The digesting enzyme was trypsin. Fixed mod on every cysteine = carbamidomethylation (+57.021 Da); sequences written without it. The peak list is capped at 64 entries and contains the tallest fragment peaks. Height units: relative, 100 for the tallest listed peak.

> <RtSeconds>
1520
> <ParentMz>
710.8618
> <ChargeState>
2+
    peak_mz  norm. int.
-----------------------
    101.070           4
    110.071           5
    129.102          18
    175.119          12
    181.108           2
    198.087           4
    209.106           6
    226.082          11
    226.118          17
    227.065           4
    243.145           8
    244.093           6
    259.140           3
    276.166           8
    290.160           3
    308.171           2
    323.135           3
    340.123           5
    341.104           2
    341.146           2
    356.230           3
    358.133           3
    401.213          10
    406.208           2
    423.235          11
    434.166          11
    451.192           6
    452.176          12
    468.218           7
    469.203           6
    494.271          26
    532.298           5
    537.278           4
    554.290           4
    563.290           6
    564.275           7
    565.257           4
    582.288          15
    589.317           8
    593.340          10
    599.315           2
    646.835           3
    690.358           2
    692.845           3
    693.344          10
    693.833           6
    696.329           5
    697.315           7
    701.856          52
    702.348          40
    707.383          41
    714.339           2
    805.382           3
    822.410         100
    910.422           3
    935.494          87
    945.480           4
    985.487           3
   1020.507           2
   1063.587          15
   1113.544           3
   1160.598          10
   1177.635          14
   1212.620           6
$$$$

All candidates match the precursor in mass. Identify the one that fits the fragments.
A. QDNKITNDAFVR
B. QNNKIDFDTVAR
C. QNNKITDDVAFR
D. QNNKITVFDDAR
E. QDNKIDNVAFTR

The answer is QDNKIDNVAFTR, option E.

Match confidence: 0.99
Fragment ions:
| m/z | ion |
|---|---|
| 101.070 | a(1) |
| 175.119 | y(1) |
| 226.082 | b(2)-H2O |
| 227.065 | b(2)-NH3 |
| 243.145 | int. NK |
| 244.093 | b(2) |
| 259.140 | y(2)-NH3 |
| 276.166 | y(2) |
| 340.123 | b(3)-H2O |
| 356.230 | int. NKI |
| 358.133 | b(3) |
| 406.208 | y(3)-NH3 |
| 423.235 | y(3) |
| 468.218 | b(4)-H2O |
| 469.203 | b(4)-NH3 |
| 494.271 | y(4) |
| 532.298 | y(9)++ |
| 564.275 | b(10)-H2O++ |
| 582.288 | b(5)-NH3 |
| 589.317 | y(10)++ |
| 593.340 | y(5) |
| 599.315 | b(5) |
| 646.835 | y(11)++ |
| 690.358 | y(6)-NH3 |
| 696.329 | b(6)-H2O |
| 697.315 | b(6)-NH3 |
| 701.856 | precursor-H2O++ |
| 702.348 | precursor-NH3++ |
| 707.383 | y(6) |
| 714.339 | b(6) |
| 805.382 | y(7)-NH3 |
| 822.410 | y(7) |
| 910.422 | b(8)-NH3 |
| 935.494 | y(8) |
| 1063.587 | y(9) |
| 1160.598 | y(10)-NH3 |
| 1177.635 | y(10) |
Apparently also in the isolation window: HAVQGVVDVDPER/2 at m/z 710.86, with b(3) 308.171, y(3) 401.213, y(9) 985.487, b(10) 1020.507, y(11) 1212.620